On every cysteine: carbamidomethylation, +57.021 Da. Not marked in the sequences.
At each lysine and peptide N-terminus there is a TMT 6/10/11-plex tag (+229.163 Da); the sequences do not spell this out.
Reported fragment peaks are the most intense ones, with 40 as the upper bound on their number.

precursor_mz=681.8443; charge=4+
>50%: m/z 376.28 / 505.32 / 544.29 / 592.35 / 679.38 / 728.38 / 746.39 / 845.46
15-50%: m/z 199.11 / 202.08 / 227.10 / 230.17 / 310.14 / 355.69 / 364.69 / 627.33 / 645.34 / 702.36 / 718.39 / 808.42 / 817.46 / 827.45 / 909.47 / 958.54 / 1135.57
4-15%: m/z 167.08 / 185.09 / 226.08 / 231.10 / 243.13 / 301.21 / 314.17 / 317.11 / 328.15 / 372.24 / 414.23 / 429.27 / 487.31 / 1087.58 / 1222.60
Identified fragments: y1 +K (376.28), y2 +E (505.32), y3 +S (592.35), y4 +S (679.38), y5 +E (808.42), y6 +T (909.47), y8 +PE (1135.57), y9 +S (1222.60), b1 +A (301.21), b2 +A (372.24), b3 +G (429.27), b4 +D (544.29), b5 +T (645.34), b6 +T (746.39), b7 +V (845.46), b8 +I (958.54), b9 +E (1087.58), y2-18 (487.31), b5-18 (627.33), b6-18 (728.38), b7-18 (827.45), a6 (718.39), a7 (817.46), internal SP-18 (167.08), internal SP (185.09), internal PE-28 (199.11), internal NS (202.08), internal PE (227.10), internal ET (231.10), internal IE (243.13), internal PET-18 (310.14), internal NSD (317.11), internal PET (328.15), whole tag (230.17)
Interpretation: AAGDTTVIENSDVSPETESSEK
Estimated confidence: very high
Modifications: only the fixed ones
Molecular formula: C107[13C]8H188N26[15N]2O47
Mass error: +3.3 ppm
Backbone bonds with an ion: 17 of 21
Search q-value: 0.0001
Source protein: Kinectin (KTN1, Q86UP2)
Precursor neutral mass: 2723.348 Da
Order not fixed by the main ion series: N10-V13, P15-E16

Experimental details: The analysed material came from Homo sapiens. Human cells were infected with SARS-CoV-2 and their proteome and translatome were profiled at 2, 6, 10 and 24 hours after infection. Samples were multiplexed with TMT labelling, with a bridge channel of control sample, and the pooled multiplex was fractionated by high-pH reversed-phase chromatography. Sample details: run type: fraction series; material: cells; fraction: 1. Enzyme used for proteolysis: trypsin. Mass spectrometer Q Exactive HF, fragmentation HCD.